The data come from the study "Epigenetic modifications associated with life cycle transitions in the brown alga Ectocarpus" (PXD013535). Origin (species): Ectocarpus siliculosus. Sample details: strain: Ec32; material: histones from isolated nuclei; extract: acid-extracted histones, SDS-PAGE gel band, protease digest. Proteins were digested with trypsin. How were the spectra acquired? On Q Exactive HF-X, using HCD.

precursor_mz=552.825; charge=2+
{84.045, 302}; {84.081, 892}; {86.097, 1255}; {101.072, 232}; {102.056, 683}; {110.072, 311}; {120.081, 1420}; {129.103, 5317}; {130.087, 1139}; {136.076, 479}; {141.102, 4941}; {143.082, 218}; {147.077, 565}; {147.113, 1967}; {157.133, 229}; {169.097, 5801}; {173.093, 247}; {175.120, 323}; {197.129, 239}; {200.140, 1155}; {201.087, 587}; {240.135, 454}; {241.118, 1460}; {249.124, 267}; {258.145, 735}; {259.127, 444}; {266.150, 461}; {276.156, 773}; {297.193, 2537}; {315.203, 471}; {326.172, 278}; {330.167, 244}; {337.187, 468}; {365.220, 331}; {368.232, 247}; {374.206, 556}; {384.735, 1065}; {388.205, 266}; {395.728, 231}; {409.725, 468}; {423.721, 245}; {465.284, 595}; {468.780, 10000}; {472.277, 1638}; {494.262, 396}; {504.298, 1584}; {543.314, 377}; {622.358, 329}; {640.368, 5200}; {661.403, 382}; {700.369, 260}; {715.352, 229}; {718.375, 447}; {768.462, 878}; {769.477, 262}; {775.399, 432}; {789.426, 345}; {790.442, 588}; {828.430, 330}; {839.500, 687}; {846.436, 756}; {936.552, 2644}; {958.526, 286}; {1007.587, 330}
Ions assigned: y1 = 147.11, y2 = 276.16, y4 = 472.28, y5 = 543.31, y6 = 640.37, y7 = 768.46, y7(2+) = 384.74, y8 = 839.50, y9 = 936.55, y9(2+) = 468.78, y10 = 1007.59, y10(2+) = 504.30, b2 = 169.10, b3 = 266.15, b4 = 337.19, b5 = 465.28, y1-18 = 129.10, y1-17 = 130.09, y2-18 = 258.15, y2-17 = 259.13, y6-18 = 622.36, a2 = 141.10, internal PV = 197.13, internal AK = 200.14, internal APA = 240.14, internal PAK = 297.19, internal PVE = 326.17, internal PAPV = 365.22, internal APAK = 368.23, internal PAPVE = 494.26, immonium E-18 = 84.05, immonium K-17 = 84.08, immonium E = 102.06
Proposed sequence: PAPAKPAPVEK (very strong)
Calculated monoisotopic mass: 1103.6339 Da | Cleavages seen: 9 of 10 | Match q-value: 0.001 | Species: Ectocarpus siliculosus | Peptide ends: one end was not made by the enzyme